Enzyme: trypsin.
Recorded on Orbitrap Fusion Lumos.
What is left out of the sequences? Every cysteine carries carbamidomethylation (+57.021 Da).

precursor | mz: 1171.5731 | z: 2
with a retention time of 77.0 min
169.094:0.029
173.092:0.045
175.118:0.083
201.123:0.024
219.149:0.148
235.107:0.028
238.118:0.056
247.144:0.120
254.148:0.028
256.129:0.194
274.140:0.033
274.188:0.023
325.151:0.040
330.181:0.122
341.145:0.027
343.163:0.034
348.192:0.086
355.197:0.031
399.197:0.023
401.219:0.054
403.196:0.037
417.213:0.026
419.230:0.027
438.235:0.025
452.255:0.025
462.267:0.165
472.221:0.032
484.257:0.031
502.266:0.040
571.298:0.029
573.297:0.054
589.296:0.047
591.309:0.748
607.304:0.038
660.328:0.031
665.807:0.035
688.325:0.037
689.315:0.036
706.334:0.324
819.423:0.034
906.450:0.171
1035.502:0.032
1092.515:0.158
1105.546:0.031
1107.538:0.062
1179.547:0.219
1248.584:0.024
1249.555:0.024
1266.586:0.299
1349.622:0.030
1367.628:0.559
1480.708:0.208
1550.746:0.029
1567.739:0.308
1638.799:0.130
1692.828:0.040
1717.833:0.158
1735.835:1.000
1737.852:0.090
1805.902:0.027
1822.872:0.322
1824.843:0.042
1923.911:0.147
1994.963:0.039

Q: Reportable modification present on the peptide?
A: Yes (deamidation on N18).

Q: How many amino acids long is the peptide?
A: A total of 23 residues.

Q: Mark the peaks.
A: y1 = 175.118, y2 = 274.188, y4 = 462.267, y5 = 591.309, y6 = 706.334, y7 = 819.423, y8 = 906.450, y9 = 1035.502, y10 = 1092.515, y11 = 1179.547, y12 = 1266.586, y13 = 1367.628, y14 = 1480.708, y15 = 1567.739, y16 = 1638.799, y17 = 1735.835, y18 = 1822.872, y19 = 1923.911, y20 = 1994.963, b2 = 247.144, b3 = 348.192, b4 = 419.230, b6 = 607.304, y5-H2O = 573.297, y6-H2O = 688.325, y6-NH3 = 689.315, y12-H2O = 1248.584, y12-NH3 = 1249.555, y13-H2O = 1349.622, y17-H2O = 1717.833, b3-H2O = 330.181, b4-H2O = 401.219, b5-H2O = 502.266, b6-H2O = 589.296, a2 = 219.149, TA internal = 173.092, VT internal = 201.123, SPA-H2O internal = 238.118, SPA internal = 256.129, TAT internal = 274.140, SPAS internal = 343.163

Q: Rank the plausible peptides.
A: {"FVTATSPASLTSSGESLN(+0.98)ESTVR": 0.99}

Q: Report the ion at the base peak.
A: The peak at m/z 1735.835 is assigned to y17, which represents the last 17 residues (PASLTSSGESLNESTVR), charge 1+.

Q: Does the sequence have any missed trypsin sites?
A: It has none.

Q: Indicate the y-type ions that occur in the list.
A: y1, y2, y4, y5, y6, y7, y8, y9, y10, y11, y12, y13, y14, y15, y16, y17, y18, y19 and y20.